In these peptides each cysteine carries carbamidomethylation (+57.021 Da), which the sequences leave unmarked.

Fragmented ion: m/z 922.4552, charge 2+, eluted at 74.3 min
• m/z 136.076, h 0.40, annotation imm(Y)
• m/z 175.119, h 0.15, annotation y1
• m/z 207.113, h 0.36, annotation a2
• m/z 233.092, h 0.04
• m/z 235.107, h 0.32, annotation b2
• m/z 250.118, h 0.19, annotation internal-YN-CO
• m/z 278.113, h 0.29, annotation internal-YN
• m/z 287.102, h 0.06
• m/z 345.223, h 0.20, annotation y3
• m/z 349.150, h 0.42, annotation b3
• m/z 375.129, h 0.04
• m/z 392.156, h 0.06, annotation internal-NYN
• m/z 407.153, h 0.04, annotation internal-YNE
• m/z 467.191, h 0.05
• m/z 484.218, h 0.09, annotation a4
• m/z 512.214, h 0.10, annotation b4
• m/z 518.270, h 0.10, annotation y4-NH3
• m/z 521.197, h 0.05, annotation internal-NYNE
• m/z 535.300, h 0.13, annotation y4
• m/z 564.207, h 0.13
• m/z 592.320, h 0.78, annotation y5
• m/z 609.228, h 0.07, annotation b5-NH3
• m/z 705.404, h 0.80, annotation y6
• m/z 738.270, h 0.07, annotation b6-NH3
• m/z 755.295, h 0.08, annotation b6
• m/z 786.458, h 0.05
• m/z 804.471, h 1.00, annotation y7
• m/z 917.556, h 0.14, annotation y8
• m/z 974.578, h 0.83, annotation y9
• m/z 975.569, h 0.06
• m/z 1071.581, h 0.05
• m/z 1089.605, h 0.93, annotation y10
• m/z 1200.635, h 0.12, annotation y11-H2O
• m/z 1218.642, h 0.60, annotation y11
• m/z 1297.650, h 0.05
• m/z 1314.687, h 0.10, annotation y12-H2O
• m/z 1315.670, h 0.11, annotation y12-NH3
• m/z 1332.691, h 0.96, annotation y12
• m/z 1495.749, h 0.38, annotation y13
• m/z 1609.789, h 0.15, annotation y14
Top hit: AYNYNEDGIVLGW[Trp->Kynurenin]GLR, probability 0.90
Modifications: oxidation to kynurenine on W13; Monoisotopic mass: 1842.8901 Da; Precursor mass error: +3.1 ppm; Explained intensity: 95%; Bonds covered: 13 of 15; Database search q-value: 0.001; From protein: Pyrroloquinoline quinone-dependent pyranose dehydrogenase beta-propeller domain-containing protein (SMACR_09305, A0A8S8ZWW0); Residues: 201-216; Taxon: Sordaria macrospora; Residues the ladder does not order: A1-Y2, G14-L15

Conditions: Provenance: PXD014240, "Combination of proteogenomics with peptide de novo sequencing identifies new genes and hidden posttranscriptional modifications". Derived from Sordaria macrospora. The digest was prepared with trypsin.